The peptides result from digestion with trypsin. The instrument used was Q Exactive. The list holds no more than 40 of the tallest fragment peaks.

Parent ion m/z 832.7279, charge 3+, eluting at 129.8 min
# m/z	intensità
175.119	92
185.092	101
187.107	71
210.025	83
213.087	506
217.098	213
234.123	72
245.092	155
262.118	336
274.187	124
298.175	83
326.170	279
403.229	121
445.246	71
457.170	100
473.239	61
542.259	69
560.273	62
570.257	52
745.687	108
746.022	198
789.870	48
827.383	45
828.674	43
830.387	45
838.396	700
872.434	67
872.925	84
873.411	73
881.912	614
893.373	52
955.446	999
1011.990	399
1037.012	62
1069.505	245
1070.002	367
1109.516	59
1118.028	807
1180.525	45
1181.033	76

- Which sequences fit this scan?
  FNPDIFSPGVRFPESC[Carbamidomethyl]QDEVR
Match probability: 99%

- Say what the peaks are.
  y1 175.119 | internal-SP 185.092 | internal-PD 213.087 | a2 234.123 | b2-NH3 245.092 | b2 262.118 | y2 274.187 | internal-PDI 326.170 | y3 403.229 | internal-IFSP 445.246 | b4-NH3 457.170 | internal-PDIF 473.239 | internal-PDIFS 560.273 | b5-NH3 570.257 | y19 3+ 745.687 | y19 3+ iso1 746.022 | y13 2+ 789.870 | y14 2+ 838.396 | y15 2+ 881.912 | y7 893.373 | y16 2+ 955.446 | y17 2+ 1011.990 | y18 2+ 1069.505 | y18 2+ iso1 1070.002 | y19-NH3 2+ 1109.516 | y19 2+ 1118.028